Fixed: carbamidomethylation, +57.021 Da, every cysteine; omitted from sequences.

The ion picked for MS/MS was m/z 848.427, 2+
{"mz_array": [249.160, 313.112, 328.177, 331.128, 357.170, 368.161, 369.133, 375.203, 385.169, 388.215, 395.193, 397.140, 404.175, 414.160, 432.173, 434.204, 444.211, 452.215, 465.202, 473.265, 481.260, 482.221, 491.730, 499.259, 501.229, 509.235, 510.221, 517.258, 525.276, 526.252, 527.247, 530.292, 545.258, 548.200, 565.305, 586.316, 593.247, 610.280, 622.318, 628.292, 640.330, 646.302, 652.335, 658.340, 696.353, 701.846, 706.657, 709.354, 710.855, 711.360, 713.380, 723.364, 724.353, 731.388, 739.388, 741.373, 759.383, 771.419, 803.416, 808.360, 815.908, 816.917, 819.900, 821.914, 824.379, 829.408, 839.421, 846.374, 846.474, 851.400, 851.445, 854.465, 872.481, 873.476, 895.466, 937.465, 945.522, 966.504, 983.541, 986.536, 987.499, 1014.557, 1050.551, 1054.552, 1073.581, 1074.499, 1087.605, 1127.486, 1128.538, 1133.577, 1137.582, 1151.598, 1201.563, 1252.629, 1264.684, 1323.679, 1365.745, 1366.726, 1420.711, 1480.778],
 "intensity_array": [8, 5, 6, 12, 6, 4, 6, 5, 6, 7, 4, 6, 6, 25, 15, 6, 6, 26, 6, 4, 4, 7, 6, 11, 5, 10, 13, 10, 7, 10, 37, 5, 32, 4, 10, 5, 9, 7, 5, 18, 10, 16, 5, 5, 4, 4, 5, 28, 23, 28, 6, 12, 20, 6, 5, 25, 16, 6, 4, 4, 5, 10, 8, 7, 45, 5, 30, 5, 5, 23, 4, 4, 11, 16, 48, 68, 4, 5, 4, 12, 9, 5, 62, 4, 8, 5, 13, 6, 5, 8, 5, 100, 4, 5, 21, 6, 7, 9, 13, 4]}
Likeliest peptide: TN[Deamidated]NTLTIIDSGIGM[Oxidation]TK
Certainty: 0.55
Not ruled out: TNN[Deamidated]TLTIIDSGIGM[Oxidation]TK - 0.40
Explained peaks under the best match:
| m/z | ion |
|---|---|
| 313.112 | b3-18 |
| 331.128 | b3 |
| 395.193 | y3 |
| 404.175 | y8-17^2+ |
| 414.160 | b4-18 |
| 432.173 | b4 |
| 434.204 | y4-18 |
| 444.211 | internal-N[Deamidated]NTL |
| 452.215 | y4 |
| 517.258 | y10-17^2+ |
| 527.247 | b5-18 |
| 545.258 | b5 |
| 565.305 | y5 |
| 622.318 | y6 |
| 628.292 | b6-18 |
| 646.302 | b6 |
| 709.354 | y7 |
| 731.388 | y14-18^2+ |
| 741.373 | b7-18 |
| 759.383 | b7 |
| 824.379 | y8 |
| 839.421 | p-18^2+ |
| 854.465 | b8-18 |
| 872.481 | b8 |
| 937.465 | y9 |
| 987.499 | b9 |
| 1050.551 | y10 |
| 1087.605 | y11-64 |
| 1133.577 | y11-18 |
| 1151.598 | y11 |
| 1264.684 | y12 |
| 1365.745 | y13 |

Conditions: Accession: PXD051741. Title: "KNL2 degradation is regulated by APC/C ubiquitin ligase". Source organism: Arabidopsis thaliana. Sample conditions: extract: IgG bead affinity purification, in-gel tryptic digest. Peptides were produced with trypsin as the protease. Source instrument: maXis.